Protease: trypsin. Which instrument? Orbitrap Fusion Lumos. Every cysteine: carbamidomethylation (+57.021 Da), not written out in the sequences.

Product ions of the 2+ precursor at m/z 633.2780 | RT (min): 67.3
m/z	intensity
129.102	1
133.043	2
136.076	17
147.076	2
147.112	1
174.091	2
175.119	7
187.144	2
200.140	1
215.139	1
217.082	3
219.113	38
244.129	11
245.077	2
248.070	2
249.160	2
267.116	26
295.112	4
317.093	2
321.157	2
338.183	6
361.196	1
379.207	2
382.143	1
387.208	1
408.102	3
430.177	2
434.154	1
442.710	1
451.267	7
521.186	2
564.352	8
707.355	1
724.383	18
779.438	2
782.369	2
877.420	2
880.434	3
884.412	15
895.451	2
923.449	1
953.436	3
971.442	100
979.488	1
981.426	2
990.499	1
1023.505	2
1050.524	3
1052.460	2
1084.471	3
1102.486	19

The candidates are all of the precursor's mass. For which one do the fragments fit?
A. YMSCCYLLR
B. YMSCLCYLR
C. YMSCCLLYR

Answer: C

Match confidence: 99%
Explained peaks:
133.043	immonium C(cam)
136.076	immonium Y
175.119	y1
248.070	internal-SC
267.116	a2
295.112	b2
321.157	y2-17
338.183	y2
382.143	b3
387.208	internal-CLL
408.102	internal-SCC
434.154	internal-CCL
442.710	y6^2
451.267	y3
521.186	internal-SCCL
564.352	y4
707.355	y5-17
724.383	y5
884.412	y6
953.436	y7-18
971.442	y7
1084.471	y8-18
1102.486	y8